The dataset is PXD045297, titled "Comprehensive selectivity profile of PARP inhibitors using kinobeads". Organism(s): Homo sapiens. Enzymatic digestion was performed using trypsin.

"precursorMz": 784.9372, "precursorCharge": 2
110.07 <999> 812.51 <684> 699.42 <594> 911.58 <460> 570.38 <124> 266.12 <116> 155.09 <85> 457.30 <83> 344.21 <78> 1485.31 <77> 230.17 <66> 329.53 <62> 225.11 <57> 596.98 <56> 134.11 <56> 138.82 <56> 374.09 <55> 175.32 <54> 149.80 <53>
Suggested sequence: [TMT6plex]-NIIELVHQVSMG
Confidence: very high, 99%
Other possibilities: none close
Modifications: a TMT 6/10/11-plex tag on the N-terminus
Formula: C66[13C]4H118N17[15N]O20S
Calculated monoisotopic mass: 1567.8595 Da
Intensity explained: 84%
Cleavages seen: 6 of 11
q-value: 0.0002
From protein: Tyrosine-protein kinase SYK (SYK, P43405)
Residues: 470-481
Species: Homo sapiens
Peptide ends: one end was not made by the enzyme
Explained peaks:
  110.07 immonium H
  230.17 intact tag
  266.12 internal HQ
  344.21 b1
  457.30 b2
  570.38 b3
  699.42 b4
  812.51 b5
  911.58 b6